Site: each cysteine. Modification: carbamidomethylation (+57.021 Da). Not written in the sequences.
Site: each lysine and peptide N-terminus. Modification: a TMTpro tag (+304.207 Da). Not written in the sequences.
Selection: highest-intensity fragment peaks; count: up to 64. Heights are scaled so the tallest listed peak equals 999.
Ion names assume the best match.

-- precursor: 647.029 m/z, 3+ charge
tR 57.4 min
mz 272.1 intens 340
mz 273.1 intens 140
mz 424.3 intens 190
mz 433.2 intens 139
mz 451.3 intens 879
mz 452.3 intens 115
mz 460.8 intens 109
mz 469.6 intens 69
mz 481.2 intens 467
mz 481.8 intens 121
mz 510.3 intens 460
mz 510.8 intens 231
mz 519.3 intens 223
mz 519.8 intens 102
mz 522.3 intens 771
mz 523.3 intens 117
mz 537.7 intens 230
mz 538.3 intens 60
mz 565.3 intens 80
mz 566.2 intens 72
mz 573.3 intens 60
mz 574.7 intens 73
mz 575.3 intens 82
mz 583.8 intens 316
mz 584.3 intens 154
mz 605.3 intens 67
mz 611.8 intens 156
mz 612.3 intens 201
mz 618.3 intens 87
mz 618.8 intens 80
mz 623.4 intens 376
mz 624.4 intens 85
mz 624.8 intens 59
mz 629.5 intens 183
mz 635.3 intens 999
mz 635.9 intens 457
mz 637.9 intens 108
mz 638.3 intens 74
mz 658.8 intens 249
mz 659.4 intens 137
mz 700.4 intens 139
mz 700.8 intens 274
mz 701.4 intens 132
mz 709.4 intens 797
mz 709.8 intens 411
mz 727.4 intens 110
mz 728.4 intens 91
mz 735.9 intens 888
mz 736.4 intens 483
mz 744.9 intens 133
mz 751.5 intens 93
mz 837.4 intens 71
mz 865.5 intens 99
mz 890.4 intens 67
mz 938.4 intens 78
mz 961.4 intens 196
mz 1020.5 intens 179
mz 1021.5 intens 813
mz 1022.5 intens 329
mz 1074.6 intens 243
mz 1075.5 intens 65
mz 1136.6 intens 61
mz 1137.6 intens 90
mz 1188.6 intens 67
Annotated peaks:
b11-18^2: 735.9
y1: 451.3
b10^2: 709.4
y2: 522.3
b6^2: 481.2
y3: 623.4
b9^2: 658.8
b7: 1074.6
b7^2: 537.7
b6: 961.4
b10-18^2: 700.4
b11^2 or y11-18^2: 744.9
y2 M+1: 523.3
y1 M+1: 452.3
y5: 865.5
y4: 751.5
y3 M+1: 624.4
b8: 1188.6
b5: 890.4
b7 M+1: 1075.5
y8-18^2: 573.3
Interpretation: QEVDNALNQTAK (0.99)
Modified residues: only the fixed ones
Theoretical neutral mass: 1938.0667 Da
Taxon: Streptomyces formicae
Observed mass: 1938.065 Da
Order not shown by the fragments: Q1-N5

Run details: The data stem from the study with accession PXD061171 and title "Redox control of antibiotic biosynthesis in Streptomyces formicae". The sample comes from Streptomyces formicae. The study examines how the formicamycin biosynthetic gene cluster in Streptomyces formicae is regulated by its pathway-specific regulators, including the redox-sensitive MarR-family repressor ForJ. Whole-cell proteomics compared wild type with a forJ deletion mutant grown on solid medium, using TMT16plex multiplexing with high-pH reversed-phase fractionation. Conditions of this sample: material: whole-cell biomass; medium: SFM agar; time: 5 days growth. Proteolytic enzyme: trypsin. Data were collected with CID fragmentation on Orbitrap Eclipse. Fragment tolerance: 0.5 m/z.